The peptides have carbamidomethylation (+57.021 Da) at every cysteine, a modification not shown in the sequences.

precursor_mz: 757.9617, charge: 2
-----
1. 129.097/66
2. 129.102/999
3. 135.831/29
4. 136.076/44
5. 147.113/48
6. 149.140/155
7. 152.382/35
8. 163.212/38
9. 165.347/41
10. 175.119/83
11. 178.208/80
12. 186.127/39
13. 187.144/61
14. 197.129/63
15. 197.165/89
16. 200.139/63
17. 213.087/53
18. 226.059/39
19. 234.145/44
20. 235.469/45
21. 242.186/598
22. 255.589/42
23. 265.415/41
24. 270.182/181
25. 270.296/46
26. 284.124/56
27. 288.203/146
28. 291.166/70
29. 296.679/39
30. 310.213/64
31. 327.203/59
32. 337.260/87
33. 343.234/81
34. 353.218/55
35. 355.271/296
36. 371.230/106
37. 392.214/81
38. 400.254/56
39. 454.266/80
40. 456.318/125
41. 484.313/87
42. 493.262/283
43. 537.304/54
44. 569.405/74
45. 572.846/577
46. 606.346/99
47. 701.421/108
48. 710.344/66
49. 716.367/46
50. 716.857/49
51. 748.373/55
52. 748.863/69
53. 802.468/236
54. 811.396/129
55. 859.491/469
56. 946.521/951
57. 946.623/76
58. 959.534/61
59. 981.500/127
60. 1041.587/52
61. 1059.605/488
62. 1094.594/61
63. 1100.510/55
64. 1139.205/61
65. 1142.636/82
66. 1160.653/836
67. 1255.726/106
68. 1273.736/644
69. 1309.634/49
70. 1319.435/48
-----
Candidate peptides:
1) LKITLSGPVITTGSK | 0.99
Modified residues: none | Molecular formula: C68H123N17O21 | Share of listed intensity explained: 66% | Order not shown by the fragments: P8-V9
Annotated peaks: 147.11 y1+ | 234.15 y2+ | 291.17 y3+ | 392.21 y4+ | 493.26 y5+ | 606.35 y6+ | 802.47 y8+ | 859.49 y9+ | 946.52 y10+ | 1059.61 y11+ | 1160.65 y12+ | 1273.74 y13+ | 701.42 y14++ | 242.19 b2+ | 355.27 b3+ | 456.32 b4+ | 569.41 b5+ | 129.10 y1-H2O+ | 1041.59 y11-H2O+ | 1142.64 y12-H2O+ | 1255.73 y13-H2O+ | 337.26 b3-H2O+ | 197.13 int PV | 310.21 int PVI | 343.23 int KIT

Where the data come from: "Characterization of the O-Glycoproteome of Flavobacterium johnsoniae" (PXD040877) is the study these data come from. The analysed material came from Flavobacterium johnsoniae UW101. Sample conditions: strain: UW101; extract: SDS-PAGE gel bands, trypsin digest. Digest: trypsin. Acquisition instrument: Orbitrap Fusion Lumos.